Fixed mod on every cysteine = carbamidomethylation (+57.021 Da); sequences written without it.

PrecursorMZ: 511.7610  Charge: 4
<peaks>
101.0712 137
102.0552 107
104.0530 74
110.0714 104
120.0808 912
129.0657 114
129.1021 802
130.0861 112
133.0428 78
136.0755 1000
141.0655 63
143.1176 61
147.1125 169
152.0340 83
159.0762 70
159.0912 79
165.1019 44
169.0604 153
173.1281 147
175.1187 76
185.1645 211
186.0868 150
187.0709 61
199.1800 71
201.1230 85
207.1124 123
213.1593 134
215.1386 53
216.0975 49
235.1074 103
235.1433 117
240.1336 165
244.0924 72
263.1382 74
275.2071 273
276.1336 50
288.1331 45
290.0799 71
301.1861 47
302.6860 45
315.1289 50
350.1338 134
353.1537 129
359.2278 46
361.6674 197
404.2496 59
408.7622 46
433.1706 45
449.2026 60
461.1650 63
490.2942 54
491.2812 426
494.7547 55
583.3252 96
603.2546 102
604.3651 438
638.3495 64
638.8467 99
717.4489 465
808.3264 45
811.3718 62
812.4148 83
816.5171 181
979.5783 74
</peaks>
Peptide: GQKCEFQDAYVLLSEKK with an M+1 precursor - 90%
Elemental formula: C90H143N23O29S; Matched intensity: 81%; Backbone bonds with an ion: 11 of 16; Organism: Homo sapiens; Order not shown by the fragments: G1-Q2, K3-E5, F6-Q7, D8-A9
Annotation:
<peaks>
101.0712 137 [immonium Q]
102.0552 107 [immonium E]
104.0530 74 [?]
110.0714 104 [?]
120.0808 912 [immonium F]
129.0657 114 [?]
129.1021 802 [y1-H2O]
130.0861 112 [y1-NH3]
133.0428 78 [immonium C(cam)]
136.0755 1000 [immonium Y]
141.0655 63 [?]
143.1176 61 [?]
147.1125 169 [y1]
152.0340 83 [?]
159.0762 70 [DA-CO internal]
159.0912 79 [?]
165.1019 44 [?]
169.0604 153 [b2-NH3]
173.1281 147 [LS-CO internal]
175.1187 76 [?]
185.1645 211 [VL-CO internal]
186.0868 150 [b2]
187.0709 61 [DA internal]
199.1800 71 [?]
201.1230 85 [LS internal]
207.1124 123 [AY-CO internal]
213.1593 134 [VL internal]
215.1386 53 [?]
216.0975 49 [QD-CO internal]
235.1074 103 [AY internal]
235.1433 117 [YV-CO internal]
240.1336 165 [?]
244.0924 72 [QD internal]
263.1382 74 [YV internal]
275.2071 273 [y2]
276.1336 50 [FQ internal]
288.1331 45 [?]
290.0799 71 [CE internal]
301.1861 47 [?]
302.6860 45 [y5(2+)]
315.1289 50 [QDA internal]
350.1338 134 [DAY internal]
353.1537 129 [?]
359.2278 46 [y6(2+)]
361.6674 197 [?]
404.2496 59 [y3]
408.7622 46 [y7(2+)]
433.1706 45 [?]
449.2026 60 [DAYV internal]
461.1650 63 [?]
490.2942 54 [y8(2+)]
491.2812 426 [y4]
494.7547 55 [?]
583.3252 96 [y10(2+)]
603.2546 102 [b5]
604.3651 438 [y5]
638.3495 64 [y11-H2O(2+)]
638.8467 99 [y11-NH3(2+)]
717.4489 465 [y6]
808.3264 45 [?]
811.3718 62 [?]
812.4148 83 [?]
816.5171 181 [y7]
979.5783 74 [y8]
</peaks>

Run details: Species sampled: Homo sapiens. The digest was prepared with trypsin. MS/MS fragmentation: HCD.